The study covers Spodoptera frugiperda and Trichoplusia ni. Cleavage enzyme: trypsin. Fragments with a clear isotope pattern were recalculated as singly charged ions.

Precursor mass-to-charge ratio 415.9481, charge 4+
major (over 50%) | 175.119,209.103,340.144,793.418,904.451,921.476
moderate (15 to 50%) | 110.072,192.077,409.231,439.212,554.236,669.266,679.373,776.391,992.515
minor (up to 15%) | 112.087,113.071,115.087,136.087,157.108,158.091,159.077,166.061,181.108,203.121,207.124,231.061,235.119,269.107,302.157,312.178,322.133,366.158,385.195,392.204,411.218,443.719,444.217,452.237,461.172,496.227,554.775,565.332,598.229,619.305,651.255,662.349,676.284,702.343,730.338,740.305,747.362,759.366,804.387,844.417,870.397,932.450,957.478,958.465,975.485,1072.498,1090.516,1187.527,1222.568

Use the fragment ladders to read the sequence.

For precursor m/z 415.9481 and charge 4+: neutral mass 1659.763 Da.

y series | from C-terminus | start H2O + H+ (19.018):
y1 175.119: +156.101 = R
y2 312.178: +137.059 = H
y3 409.231: +97.053 = P
y4 565.332: +156.101 = R
y5 679.373: +114.041 = N
y6 793.418: +114.045 = N
y7 921.476: +128.058 = Q
y8 992.515: +71.039 = A
y10 1222.568: +230.053 = a gap consistent with D + D
MH+ exceeds the last y ion by 438.20, corresponding to residues not identified by this step

b series, read from the N-terminus, starting from a proton (1.007):
b2 209.103: +208.096 = a gap consistent with A + H
b3 340.144: +131.041 = M
b4 439.212: +99.068 = V
b5 554.236: +115.024 = D
b6 669.266: +115.030 = D
b7 740.305: +71.039 = A

That gives [208.096]MVDDAQNNRPHR; these steps do not settle the rest.

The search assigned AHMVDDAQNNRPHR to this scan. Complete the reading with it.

AH accounts for the 208.096 gap (calc. 208.096).
Total: 1659.765 Da calculated, 1659.763 Da from the precursor.

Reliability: confident
Assignments: 110.07 [imm(H)], 112.09 [imm(R-NH3)], 157.11 [y1-H2O], 158.09 [y1-NH3], 175.12 [y1], 181.11 [a2], 207.12 [internal-PH-CO], 209.10 [b2], 231.06 [internal-DD], 235.12 [internal-PH], 269.11 [internal-HM], 312.18 [y2], 322.13 [b3-H2O], 340.14 [b3], 385.20 [internal-NNR], 392.20 [y3-NH3], 409.23 [y3], 411.22 [a4], 439.21 [b4], 461.17 [internal-MVDD], 496.23 [b13+++], 554.24 [b5], 565.33 [y4], 651.26 [b6-H2O], 662.35 [y5-NH3], 669.27 [b6], 679.37 [y5], 740.31 [b7], 776.39 [y6-NH3], 793.42 [y6], 904.45 [y7-NH3], 921.48 [y7], 975.49 [y8-NH3], 992.52 [y8], 1090.52 [y9-NH3], 1222.57 [y10]